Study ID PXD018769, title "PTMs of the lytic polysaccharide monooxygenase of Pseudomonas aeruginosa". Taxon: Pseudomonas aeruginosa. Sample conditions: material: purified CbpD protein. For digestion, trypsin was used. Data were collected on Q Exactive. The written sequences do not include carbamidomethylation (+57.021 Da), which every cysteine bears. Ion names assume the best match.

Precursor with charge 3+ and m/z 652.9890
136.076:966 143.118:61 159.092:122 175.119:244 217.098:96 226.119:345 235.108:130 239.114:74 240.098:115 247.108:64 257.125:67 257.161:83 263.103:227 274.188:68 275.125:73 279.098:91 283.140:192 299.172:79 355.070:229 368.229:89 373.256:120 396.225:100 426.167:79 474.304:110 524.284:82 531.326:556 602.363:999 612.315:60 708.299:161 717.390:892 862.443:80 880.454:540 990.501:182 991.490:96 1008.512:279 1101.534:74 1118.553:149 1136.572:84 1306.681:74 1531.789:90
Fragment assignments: y1 +R 175.119; y2 +V 274.188; y3 +V 373.256; y4 +T 474.304; y5 +G 531.326; y6 +A 602.363; y7 +D 717.390; y8 +Y 880.454; y9 +Q 1008.512; y10 +Q 1136.572; y12 +GL 1306.681; y14 +PQ 1531.789; b2 +FD 263.103; b3 +Y 426.167; b6 +PQG 708.299; y2-NH3 257.161; y8-H2O 862.443; y9-H2O 990.501; y9-NH3 991.490; y10-H2O 1118.553; a2 235.108; PQ internal 226.119; QQ internal 257.125; DY internal 279.098; PQG internal 283.140; QGL internal 299.172; PQGL internal 396.225; PQGLQ internal 524.284; immonium Y 136.076
Peptide call: FDYPQGLQQYDAGTVVR
ID confidence: near certain, 99%
Alternative assignments: none close
PTMs: none
Formula: C88H129N23O28
Calculated mass: 1955.9377 Da
Mass error: +3.8 ppm
Intensity explained: 87%
Protein's organism: Pseudomonas aeruginosa
Precursor neutral mass: 1955.945 Da